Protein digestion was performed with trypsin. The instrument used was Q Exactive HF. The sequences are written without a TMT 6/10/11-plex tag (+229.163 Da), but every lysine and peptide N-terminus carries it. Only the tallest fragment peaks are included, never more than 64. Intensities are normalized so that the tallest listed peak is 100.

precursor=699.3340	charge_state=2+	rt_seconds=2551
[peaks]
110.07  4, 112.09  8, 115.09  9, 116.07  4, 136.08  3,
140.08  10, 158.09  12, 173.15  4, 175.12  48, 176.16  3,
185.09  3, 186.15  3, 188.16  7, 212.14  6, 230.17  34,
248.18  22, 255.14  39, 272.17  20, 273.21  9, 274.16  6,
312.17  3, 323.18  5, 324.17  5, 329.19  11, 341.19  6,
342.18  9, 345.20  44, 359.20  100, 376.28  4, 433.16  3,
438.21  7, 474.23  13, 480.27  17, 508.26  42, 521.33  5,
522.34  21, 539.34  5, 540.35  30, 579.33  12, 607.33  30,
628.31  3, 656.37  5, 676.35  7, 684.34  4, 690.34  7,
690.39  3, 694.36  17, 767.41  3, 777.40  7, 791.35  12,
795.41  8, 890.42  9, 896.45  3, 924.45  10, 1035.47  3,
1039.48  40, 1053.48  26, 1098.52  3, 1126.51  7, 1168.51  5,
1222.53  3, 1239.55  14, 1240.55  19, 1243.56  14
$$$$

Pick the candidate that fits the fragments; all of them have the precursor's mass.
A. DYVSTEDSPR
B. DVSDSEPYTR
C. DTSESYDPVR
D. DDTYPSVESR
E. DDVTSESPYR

The answer is A. Match counts for b and y ions: 15 for A, 3 for B, 3 for C, 3 for D and 3 for E.

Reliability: secure, 99%
Fragment annotation: 175.12 -> y(1); 272.17 -> y(2); 359.20 -> y(3); 474.23 -> y(4); 791.35 -> y(7); 890.42 -> y(8); 1053.48 -> y(9); 345.20 -> b(1); 508.26 -> b(2); 607.33 -> b(3); 694.36 -> b(4); 795.41 -> b(5); 924.45 -> b(6); 1039.48 -> b(7); 1126.51 -> b(8); 158.09 -> y(1)-NH3; 255.14 -> y(2)-NH3; 341.19 -> y(3)-H2O; 342.18 -> y(3)-NH3; 1035.47 -> y(9)-H2O; 676.35 -> b(4)-H2O; 777.40 -> b(5)-H2O; 480.27 -> a(2); 579.33 -> a(3); 767.41 -> a(5); 896.45 -> a(6); 1098.52 -> a(8); 690.34 -> precursor-H2O²⁺; 185.09 -> int(SP); 433.16 -> int(STED); 112.09 -> imm R-NH3; 136.08 -> imm Y; 230.17 -> cleaved tag